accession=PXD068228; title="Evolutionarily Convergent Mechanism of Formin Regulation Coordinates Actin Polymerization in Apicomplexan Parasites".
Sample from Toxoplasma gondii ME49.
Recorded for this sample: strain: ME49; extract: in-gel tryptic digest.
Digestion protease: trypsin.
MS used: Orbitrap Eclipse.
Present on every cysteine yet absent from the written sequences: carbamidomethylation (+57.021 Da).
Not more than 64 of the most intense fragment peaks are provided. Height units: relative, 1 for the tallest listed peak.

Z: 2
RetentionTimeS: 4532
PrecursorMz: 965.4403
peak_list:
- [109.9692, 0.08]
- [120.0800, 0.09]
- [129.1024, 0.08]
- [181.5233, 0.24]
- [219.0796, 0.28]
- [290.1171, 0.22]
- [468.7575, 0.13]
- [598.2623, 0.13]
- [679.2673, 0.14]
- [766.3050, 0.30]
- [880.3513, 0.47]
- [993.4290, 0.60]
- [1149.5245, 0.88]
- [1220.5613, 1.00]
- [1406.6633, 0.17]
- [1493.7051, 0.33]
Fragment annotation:
immonium F	120.0800
y1-18	129.1024
b2	219.0796
b3	290.1171
y5	679.2673
y6	766.3050
y7	880.3513
y8	993.4290
y10	1149.5245
y11	1220.5613
y13	1406.6633
y14	1493.7051
Peptide call: SMAFSSVAGVINSCDQEK
Reliability: 99%
Chemical formula: C79H128N22O30S2
Mass error: +2.7 ppm
Matched intensity: 89%
Backbone bonds with an ion: 10 of 17
Precursor neutral mass: 1928.866 Da